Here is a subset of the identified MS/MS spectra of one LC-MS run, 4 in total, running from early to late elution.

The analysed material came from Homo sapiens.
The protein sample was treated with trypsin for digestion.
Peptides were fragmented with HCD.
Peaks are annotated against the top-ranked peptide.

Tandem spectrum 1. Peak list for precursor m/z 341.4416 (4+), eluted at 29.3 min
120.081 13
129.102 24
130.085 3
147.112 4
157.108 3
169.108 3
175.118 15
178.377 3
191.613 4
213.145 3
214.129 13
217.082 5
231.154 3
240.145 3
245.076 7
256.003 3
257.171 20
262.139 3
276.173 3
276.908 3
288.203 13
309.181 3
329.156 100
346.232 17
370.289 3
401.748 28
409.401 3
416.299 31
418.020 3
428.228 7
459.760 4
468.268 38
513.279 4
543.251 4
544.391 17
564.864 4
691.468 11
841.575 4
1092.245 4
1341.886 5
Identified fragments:
- 120.081: imm(F)
- 157.108: y1-H2O
- 175.118: y1
- 214.129: b2
- 217.082: internal DE-CO
- 245.076: internal DE
- 288.203: y2
- 329.156: b3
- 346.232: y5++
- 401.748: y6-H2O++
- 416.299: y3
- 428.228: b4
- 459.760: y7-NH3++
- 468.268: y7++
- 543.251: b5
- 544.391: y4
Suggested sequence: RGDVDEFKKLR 99%
Molecular formula: C59H99N19O18
Explained intensity: 71%
Bonds covered: 9 of 10
Observed mass: 1361.737 Da
Residues whose order the peaks leave open: R1-G2

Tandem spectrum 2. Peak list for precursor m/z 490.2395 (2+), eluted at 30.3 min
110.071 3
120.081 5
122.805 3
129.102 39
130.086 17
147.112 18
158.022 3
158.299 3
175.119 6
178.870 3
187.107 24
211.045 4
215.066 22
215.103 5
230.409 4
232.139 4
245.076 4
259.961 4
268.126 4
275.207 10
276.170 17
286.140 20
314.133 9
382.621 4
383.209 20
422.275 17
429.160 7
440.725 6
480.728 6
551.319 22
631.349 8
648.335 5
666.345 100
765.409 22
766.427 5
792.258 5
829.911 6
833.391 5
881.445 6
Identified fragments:
- 120.081: imm(F)
- 129.102: y1-H2O
- 130.086: y1-NH3
- 147.112: y1
- 187.107: internal DV-CO
- 215.066: b2
- 215.103: internal DV
- 245.076: internal DE
- 275.207: y2
- 276.170: internal FK
- 286.140: a3
- 314.133: b3
- 383.209: y6++
- 422.275: y3
- 429.160: b4
- 440.725: y7++
- 551.319: y4
- 648.335: y5-H2O
- 666.345: y5
- 765.409: y6
Suggested sequence: [Acetyl]-GDVDEFKK 99%
Molecular formula: C43H66N10O16
Explained intensity: 82%
Bonds covered: 7 of 7
Observed mass: 978.464 Da
Residues whose order the peaks leave open: none

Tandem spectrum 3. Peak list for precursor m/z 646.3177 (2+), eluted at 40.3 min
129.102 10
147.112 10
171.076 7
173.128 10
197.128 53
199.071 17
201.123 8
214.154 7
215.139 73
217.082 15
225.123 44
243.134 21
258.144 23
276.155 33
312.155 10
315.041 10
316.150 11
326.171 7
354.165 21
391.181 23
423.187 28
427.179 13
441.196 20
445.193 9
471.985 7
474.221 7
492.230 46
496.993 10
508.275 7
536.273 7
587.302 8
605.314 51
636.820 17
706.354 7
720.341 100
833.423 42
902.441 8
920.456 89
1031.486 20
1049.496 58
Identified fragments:
- 129.102: y1-H2O
- 147.112: y1
- 173.128: internal SL-CO
- 199.071: internal ES-H2O
- 201.123: internal SL
- 215.139: a2
- 217.082: internal ES
- 225.123: b2-H2O
- 243.134: b2
- 258.144: y2-H2O
- 276.155: y2
- 316.150: internal SLD
- 354.165: b3-H2O
- 391.181: y3
- 441.196: b4-H2O
- 445.193: internal ESLD
- 474.221: y4-H2O
- 492.230: y4
- 587.302: y5-H2O
- 605.314: y5
- 720.341: y6
- 833.423: y7
- 902.441: y8-H2O
- 920.456: y8
- 1031.486: y9-H2O
- 1049.496: y9
Suggested sequence: Q[Deamidated]LESLDLTDEK 99%
Molecular formula: C54H90N12O24
Explained intensity: 80%
Bonds covered: 9 of 10
Observed mass: 1290.621 Da
Residues whose order the peaks leave open: Q1-L2

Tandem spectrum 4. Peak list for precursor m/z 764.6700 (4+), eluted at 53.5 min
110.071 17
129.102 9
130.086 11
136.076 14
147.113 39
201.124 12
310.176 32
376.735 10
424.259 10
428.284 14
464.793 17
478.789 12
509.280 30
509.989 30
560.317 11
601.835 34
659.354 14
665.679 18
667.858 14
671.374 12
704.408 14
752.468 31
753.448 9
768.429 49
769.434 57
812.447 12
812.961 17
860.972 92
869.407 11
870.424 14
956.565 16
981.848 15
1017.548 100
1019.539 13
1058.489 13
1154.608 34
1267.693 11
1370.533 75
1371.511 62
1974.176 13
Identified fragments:
- 110.071: imm(H)
- 136.076: imm(Y)
- 201.124: b2
- 478.789: b9++
- 509.280: y9++
- 560.317: b10++
- 601.835: b11-H2O++
- 659.354: b12-NH3++
- 667.858: b12++
- 812.447: y15++
- 860.972: y16++
- 956.565: b9
- 1017.548: y9
- 1154.608: y10
- 1267.693: y11
Suggested sequence: LSVLHIHGVYTNPSGIVLHPAGYQNVLR picked at isotope +1 90%
Molecular formula: C140H220N40O37
Explained intensity: 42%
Bonds covered: 8 of 27
Observed mass: 3054.651 Da (M+1 peak)
Residues whose order the peaks leave open: L1-S2, V3-V9, T11-N12, S14-V17, P20-R28